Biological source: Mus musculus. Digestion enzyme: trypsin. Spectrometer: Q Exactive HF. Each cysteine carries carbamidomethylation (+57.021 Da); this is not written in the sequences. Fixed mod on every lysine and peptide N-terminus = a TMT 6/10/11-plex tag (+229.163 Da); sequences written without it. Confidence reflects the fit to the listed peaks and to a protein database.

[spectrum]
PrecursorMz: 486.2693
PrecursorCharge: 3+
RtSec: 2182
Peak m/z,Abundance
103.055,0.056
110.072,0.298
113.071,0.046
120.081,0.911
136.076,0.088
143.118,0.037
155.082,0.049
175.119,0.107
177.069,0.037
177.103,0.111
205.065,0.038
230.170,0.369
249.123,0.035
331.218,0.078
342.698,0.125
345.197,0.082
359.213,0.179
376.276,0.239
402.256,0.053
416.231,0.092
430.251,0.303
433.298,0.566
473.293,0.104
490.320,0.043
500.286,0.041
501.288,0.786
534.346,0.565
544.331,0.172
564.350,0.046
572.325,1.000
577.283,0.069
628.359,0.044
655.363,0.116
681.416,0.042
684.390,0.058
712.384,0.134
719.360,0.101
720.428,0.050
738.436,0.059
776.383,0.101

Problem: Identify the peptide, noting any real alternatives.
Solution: EAAAM[Oxidation]GFTGK
Estimated probability: 0.99

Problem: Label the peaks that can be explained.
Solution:
m/z 376.276: y(1) +K
m/z 433.298: y(2) +G
m/z 534.346: y(3) +T
m/z 681.416: y(4) +F
m/z 738.436: y(5) +G
m/z 359.213: b(1) +E
m/z 430.251: b(2) +A
m/z 501.288: b(3) +A
m/z 572.325: b(4) +A
m/z 719.360: b(5) +M[Oxidation]
m/z 776.383: b(6) +G
m/z 720.428: y(5)-H2O
m/z 655.363: b(5)-CH4SO
m/z 712.384: b(6)-CH4SO
m/z 331.218: a(1)
m/z 402.256: a(2)
m/z 473.293: a(3)
m/z 544.331: a(4)
m/z 177.069: internal-M[Oxidation]G-CO
m/z 205.065: internal-M[Oxidation]G
m/z 249.123: internal-FT
m/z 120.081: immonium F
m/z 230.170: whole tag

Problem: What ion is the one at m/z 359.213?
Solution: The ion b(1) gives the peak at m/z 359.213; it corresponds to the first residue (E), charge 1+.

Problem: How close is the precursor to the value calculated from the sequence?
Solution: The calculated m/z equals 486.2672; accordingly, the error equals +4.3 ppm.

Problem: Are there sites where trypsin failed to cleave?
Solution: No, none.

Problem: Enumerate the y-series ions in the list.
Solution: y1, y2, y3, y4 and y5.